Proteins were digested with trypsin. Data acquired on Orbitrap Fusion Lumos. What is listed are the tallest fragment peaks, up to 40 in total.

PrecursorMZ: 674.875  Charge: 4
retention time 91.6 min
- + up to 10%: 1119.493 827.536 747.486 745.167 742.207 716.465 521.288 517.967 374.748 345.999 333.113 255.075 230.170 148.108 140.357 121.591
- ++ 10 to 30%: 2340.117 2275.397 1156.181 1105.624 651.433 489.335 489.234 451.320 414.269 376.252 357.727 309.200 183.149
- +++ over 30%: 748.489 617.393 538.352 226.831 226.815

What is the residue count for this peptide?
The peptide is 18 residues long.

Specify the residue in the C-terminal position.
It is lysine (K).

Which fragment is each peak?
| m/z | ion |
|---|---|
| 451.320 | y1 +K(+304.21) |
| 538.352 | y2 +S |
| 651.433 | y3 +I |
| 748.489 | y4 +P |
| 374.748 | y4++ |
| 376.252 | b1 +(+304.21)-A |
| 489.335 | b2 +L |
| 617.393 | b3 +Q |
| 827.536 | b5 +PI |
| 1105.624 | b7 +YD |
| 489.234 | internal PIYD |

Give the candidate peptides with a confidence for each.
#1 (+304.21)-ALQPIYDLLENC(+57.02)DVPISK(+304.21)	near certain

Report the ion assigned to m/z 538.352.
The peak at m/z 538.352 is the ion y2, which here means the last 2 residues (SK), charge 1+.

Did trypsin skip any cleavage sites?
No missed cleavages.